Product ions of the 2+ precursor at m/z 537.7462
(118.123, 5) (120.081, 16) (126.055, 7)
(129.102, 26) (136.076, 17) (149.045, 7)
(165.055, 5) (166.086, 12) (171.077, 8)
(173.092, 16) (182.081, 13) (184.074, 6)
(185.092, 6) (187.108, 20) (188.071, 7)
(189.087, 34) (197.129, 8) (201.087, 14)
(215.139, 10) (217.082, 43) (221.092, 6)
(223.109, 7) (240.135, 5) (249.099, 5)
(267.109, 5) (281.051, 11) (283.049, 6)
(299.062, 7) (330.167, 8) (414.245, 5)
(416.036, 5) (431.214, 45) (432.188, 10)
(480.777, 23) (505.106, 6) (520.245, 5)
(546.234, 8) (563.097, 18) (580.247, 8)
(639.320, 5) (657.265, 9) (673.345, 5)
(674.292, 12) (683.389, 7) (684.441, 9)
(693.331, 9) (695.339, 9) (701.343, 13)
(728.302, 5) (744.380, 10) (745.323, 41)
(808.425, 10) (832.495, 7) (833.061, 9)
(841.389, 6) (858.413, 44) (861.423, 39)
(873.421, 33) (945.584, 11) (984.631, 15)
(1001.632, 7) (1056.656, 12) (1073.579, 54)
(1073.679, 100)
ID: SELAQNHEF - very strong, 99%
PTMs: none
Elemental formula: C46H67N13O17
Theoretical neutral mass: 1073.4778 Da
Backbone bonds with an ion: 6 of 8
Source protein: Forkhead box protein P4 (FOXP4, Q8IVH2)
Protein positions: 452-460
Observed mass: 1073.478 Da
Residues whose order the peaks leave open: S1-E2, H7-E8
Ions assigned: y1 (166.086); y3 (432.188); y4 (546.234); y5 (674.292); y6 (745.323); y7 (858.413); b2 (217.082); b3 (330.167); y5-NH3 (657.265); y6-NH3 (728.302); y7-NH3 (841.389); a2 (189.087); imm F (120.081)

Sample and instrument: The biological source of the sample is Homo sapiens. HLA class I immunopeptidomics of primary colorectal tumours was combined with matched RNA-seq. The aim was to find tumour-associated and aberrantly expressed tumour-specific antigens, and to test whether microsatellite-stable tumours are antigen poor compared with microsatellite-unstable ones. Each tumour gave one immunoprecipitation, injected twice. The peptides went into the measurement without being digested by a protease. The measurements were made on Orbitrap Ascend.